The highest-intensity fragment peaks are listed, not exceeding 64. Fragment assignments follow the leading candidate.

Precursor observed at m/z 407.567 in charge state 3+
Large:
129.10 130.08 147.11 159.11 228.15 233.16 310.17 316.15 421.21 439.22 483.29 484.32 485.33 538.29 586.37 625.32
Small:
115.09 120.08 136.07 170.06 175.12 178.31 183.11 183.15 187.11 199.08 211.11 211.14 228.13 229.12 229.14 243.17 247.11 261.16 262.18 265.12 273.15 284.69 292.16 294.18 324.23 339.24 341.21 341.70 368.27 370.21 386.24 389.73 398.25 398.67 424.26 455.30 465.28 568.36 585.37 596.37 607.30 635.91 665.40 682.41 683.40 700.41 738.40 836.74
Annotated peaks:
483.29: b5
625.32: y5
310.17: y2
147.11: y1
129.10: y1-H2O
421.21: y3-H2O
439.22: y3
159.11: int. SV-CO
316.15: int. SVE
130.08: y1-NH3
538.29: y4
183.15: int. PI-CO
187.11: int. SV
596.37: b6
211.14: int. PI
273.15: b3
136.07: immonium Y
455.30: a5
465.28: b5-H2O
339.24: int. KPI
683.40: b7
211.11: y3-H2O++
665.40: b7-H2O
370.21: b4
738.40: y6
229.12: int. VE
607.30: y5-H2O
324.23: int. PII
First choice: SGKPIISVEYK (confidence 0.99)
Mods: none | Molecular formula: C56H93N13O17 | Matched intensity: 64% | Bonds covered: 8 of 10 | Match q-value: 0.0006 | Precursor neutral mass: 1219.679 Da

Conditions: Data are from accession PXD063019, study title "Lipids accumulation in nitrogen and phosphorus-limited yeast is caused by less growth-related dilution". Species in the dataset: Yarrowia lipolytica and Rhodotorula toruloides. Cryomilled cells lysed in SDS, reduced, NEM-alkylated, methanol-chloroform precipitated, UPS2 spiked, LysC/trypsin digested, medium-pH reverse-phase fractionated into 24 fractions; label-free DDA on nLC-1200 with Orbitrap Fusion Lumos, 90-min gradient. Experimental condition: strain: IFO0880; material: cells; method: label-free data-dependent acquisition, Orbitrap Fusion Lumos. Proteins were subjected to digestion with trypsin. Frag. method: HCD.